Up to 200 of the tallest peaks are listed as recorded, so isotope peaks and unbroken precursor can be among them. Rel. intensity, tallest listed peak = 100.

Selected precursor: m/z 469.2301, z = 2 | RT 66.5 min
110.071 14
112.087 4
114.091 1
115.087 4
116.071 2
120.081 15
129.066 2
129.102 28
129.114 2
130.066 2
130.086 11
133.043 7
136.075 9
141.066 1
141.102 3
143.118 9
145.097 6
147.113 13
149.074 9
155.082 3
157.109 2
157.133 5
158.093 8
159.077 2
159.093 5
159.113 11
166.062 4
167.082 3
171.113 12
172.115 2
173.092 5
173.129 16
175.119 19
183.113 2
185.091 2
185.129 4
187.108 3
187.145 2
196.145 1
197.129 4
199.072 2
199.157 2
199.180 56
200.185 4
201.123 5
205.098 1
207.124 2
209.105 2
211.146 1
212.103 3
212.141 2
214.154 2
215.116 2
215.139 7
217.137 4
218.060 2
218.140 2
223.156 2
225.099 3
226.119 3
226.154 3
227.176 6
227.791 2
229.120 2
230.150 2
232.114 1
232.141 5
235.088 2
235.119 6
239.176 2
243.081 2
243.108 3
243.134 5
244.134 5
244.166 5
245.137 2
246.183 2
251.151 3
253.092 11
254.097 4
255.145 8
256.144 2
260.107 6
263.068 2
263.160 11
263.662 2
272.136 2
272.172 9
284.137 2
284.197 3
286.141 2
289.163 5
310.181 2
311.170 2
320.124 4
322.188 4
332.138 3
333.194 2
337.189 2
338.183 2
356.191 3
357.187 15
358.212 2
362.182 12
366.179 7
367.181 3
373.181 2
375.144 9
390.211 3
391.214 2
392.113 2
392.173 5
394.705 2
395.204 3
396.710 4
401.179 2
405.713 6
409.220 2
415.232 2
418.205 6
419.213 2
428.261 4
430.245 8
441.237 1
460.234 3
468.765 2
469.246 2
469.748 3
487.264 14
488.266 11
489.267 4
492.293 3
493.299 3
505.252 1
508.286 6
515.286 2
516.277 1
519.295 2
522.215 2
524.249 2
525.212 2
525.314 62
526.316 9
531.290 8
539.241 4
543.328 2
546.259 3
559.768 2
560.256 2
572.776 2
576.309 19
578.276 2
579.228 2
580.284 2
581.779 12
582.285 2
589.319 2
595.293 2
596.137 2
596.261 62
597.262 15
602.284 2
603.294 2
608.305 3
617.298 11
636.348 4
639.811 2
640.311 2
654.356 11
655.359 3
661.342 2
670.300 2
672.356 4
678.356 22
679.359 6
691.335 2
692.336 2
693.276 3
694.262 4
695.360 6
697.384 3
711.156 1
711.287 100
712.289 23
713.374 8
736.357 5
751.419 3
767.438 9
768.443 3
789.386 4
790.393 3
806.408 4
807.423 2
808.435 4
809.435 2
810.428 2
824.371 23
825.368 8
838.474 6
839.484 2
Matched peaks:
imm(R-NH3): 112.087
imm(F): 120.081
imm(R): 129.114
imm(C(cam)): 133.043
y1-H2O: 157.109
y1-NH3: 158.093
y1: 175.119
a2: 199.180
a2 M+1: 200.185
y2-NH3: 215.116
b2: 227.176
y2: 232.141
int IDG: 286.141
int DGF: 320.124
y3-NH3: 375.144
y3: 392.173
y4-NH3: 522.215
y4: 539.241
y5: 596.261
y5 M+1: 597.262
y6-H2O: 693.276
y6-NH3: 694.262
y6: 711.287
y6 M+1: 712.289
y7: 824.371
y7 M+1: 825.368
Match: IIDGFC[Carbamidomethyl]GR, probability 0.99
Molecular formula: C40H64N12O12S
Monoisotopic mass: 936.4487 Da
Backbone bonds with an ion: 7 of 7
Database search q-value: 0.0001
Source protein: COMM domain-containing protein 8 (Commd8, Q9CZG3)
Species: Mus musculus
Neutral mass: 936.446 Da
Residues the ladder does not order: none
Further peaks fit a co-eluting peptide: VAIEPGVPR (2+), giving b2 171.113, y2 272.172, b3 284.197, y4 428.261, y5 525.314, y6 654.356, y7 767.438, y8 838.474

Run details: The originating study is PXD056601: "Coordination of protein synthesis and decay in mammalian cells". The sample is from Mus musculus. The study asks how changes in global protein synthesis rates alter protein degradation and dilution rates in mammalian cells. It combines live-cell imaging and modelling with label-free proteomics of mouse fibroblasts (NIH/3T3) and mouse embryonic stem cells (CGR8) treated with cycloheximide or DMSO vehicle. For digestion, trypsin was used. For these measurements the instrument was Orbitrap Exploris 480 and fragmentation was done by HCD.